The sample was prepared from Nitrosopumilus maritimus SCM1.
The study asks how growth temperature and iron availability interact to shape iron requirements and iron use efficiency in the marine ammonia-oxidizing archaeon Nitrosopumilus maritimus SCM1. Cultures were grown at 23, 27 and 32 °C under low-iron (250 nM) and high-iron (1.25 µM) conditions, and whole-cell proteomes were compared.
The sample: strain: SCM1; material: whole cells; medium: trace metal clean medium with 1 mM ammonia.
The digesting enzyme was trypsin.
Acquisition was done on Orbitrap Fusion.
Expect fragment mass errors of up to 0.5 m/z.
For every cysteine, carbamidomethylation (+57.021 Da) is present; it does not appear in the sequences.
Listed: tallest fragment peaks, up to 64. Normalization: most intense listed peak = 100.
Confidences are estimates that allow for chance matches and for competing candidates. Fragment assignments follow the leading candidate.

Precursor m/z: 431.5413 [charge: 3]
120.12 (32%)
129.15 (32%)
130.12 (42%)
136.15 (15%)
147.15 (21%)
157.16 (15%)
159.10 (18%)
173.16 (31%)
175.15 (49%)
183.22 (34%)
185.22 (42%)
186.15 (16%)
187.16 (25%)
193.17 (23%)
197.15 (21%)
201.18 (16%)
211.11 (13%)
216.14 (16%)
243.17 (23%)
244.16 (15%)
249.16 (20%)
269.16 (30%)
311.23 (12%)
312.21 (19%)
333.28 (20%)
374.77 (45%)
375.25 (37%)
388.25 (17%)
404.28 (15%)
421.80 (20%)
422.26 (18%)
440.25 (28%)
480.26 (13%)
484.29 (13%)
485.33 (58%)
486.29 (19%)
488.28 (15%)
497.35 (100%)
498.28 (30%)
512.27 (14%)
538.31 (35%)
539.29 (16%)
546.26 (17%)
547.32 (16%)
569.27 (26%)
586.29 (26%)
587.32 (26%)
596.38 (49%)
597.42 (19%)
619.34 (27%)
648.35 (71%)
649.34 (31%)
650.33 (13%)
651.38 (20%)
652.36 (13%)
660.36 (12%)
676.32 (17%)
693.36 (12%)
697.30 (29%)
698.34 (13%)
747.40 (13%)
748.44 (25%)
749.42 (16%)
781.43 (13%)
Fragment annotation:
497.35: y4
175.15: y1
596.38: y5
498.28: y4 13C
269.16: b2
697.30: b6
440.25: y3
569.27: b5
312.21: y2
597.42: y5 13C
159.10: imm W
422.26: y3-H2O
512.27: b4
698.34: b6 13C
484.29: y8(2+) or a4
480.26: y4-NH3
781.43: y7
Best match: HMGWGQVGQHR - 0.99
Elemental formula: C55H81N21O14S
Mass error: +2.2 ppm
Share of listed intensity explained: 30%
Bonds covered: 8 of 10
Source protein: Large ribosomal subunit protein uL15 (rpl15, A9A598)
Protein's organism: Nitrosopumilus maritimus
Residues whose order the peaks leave open: H1-M2, G3-W4